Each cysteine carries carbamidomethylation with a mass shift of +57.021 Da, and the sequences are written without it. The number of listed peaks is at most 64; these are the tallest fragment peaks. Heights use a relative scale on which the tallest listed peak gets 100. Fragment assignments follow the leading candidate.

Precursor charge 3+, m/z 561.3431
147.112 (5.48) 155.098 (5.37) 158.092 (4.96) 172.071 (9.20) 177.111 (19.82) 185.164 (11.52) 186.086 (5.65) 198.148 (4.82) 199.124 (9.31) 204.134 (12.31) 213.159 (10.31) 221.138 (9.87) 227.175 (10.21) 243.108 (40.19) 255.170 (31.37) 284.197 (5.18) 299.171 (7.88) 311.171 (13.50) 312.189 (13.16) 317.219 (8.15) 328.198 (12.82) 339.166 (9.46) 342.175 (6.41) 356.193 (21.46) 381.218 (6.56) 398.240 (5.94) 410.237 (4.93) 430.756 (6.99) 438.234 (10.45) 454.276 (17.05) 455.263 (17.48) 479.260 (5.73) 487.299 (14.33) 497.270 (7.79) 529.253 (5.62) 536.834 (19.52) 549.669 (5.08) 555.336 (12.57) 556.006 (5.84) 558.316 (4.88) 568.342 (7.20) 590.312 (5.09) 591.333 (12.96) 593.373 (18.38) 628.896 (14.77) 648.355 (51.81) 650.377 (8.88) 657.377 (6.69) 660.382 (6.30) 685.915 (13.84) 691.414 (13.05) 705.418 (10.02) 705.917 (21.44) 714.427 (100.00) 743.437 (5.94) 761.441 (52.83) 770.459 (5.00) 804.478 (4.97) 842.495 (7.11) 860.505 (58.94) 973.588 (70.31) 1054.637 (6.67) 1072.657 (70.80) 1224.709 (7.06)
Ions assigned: 147.112 y1, 204.134 y2, 317.219 y3, 454.276 y4, 591.333 y5, 648.355 y6, 761.441 y7, 381.218 y7++, 860.505 y8, 430.756 y8++, 973.588 y9, 487.299 y9++, 1072.657 y10, 536.834 y10++, 593.373 y11++, 628.896 y12++, 685.915 y13++, 714.427 y14++, 255.170 b2, 312.189 b3, 497.270 b5, 705.917 y14-NH3++, 479.260 b5-H2O, 691.414 b7-H2O, 227.175 a2, 284.197 a3, 555.336 precursor-H2O+++, 158.092 internal NA-CO, 172.071 internal GN, 185.164 internal IV-CO, 186.086 internal NA, 213.159 internal IV, 243.108 internal GNA, 299.171 internal NAI, 356.193 internal LGNA, 398.240 internal NAIV
Proposed peptide: (fo)-LLGNAIVIVLGHHLGK
Reliability: 0.45
Precursor neutral mass: 1681.007 Da

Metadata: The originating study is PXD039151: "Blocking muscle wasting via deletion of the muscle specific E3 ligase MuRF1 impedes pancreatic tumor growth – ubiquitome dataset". Sample species: Mus musculus. Experimental condition: material: tibialis anterior muscle (pooled); extract: diGly (K-ε-GG) ubiquitin remnant peptide enrichment. The digestion used trypsin. Fragment spectra were generated by HCD and measured on Orbitrap Fusion Lumos.